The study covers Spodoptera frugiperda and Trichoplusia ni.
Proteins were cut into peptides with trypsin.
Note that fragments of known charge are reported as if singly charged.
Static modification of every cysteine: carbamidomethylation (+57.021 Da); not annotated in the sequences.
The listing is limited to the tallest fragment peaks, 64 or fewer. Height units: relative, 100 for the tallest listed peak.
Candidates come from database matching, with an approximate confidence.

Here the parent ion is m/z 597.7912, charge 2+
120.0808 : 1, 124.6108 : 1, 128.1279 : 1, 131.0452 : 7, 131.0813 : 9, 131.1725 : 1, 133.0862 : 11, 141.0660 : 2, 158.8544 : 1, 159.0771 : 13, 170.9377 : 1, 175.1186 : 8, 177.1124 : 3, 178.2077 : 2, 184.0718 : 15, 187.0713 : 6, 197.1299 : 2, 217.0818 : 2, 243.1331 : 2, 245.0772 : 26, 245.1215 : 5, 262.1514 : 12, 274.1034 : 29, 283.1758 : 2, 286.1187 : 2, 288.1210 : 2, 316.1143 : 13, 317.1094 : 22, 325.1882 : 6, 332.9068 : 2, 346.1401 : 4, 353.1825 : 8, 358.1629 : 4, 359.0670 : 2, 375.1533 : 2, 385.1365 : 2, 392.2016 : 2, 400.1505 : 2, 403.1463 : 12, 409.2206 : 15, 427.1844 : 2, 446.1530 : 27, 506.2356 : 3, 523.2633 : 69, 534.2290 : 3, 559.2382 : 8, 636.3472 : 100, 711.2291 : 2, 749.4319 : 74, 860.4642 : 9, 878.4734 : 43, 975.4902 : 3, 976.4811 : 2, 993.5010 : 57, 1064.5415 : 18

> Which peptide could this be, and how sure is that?
(carb)-SADELLNFSR
Assignment confidence: 90%

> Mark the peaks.
120.0808	imm. F
131.0452	b_1
159.0771	int. AD-CO
175.1186	y_1
184.0718	b_2-H2O
187.0713	int. AD
217.0818	int. DE-CO
243.1331	int. EL
245.0772	int. DE
245.1215	y_2-NH3
262.1514	y_2
316.1143	int. ADE
317.1094	b_3
358.1629	int. DEL
409.2206	y_3
446.1530	b_4
506.2356	y_4-NH3
523.2633	y_4
559.2382	b_5
636.3472	y_5
749.4319	y_6
860.4642	y_7-H2O
878.4734	y_7
975.4902	y_8-H2O
976.4811	y_8-NH3
993.5010	y_8
1064.5415	y_9

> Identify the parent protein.
T-complex protein 1 subunit theta (LOC118276309, A0A2H1VHH7, Spodoptera frugiperda), residues 261 to 270 (shared; other genes: 1).

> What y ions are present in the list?
y1, y2, y3, y4, y5, y6, y7, y8 and y9.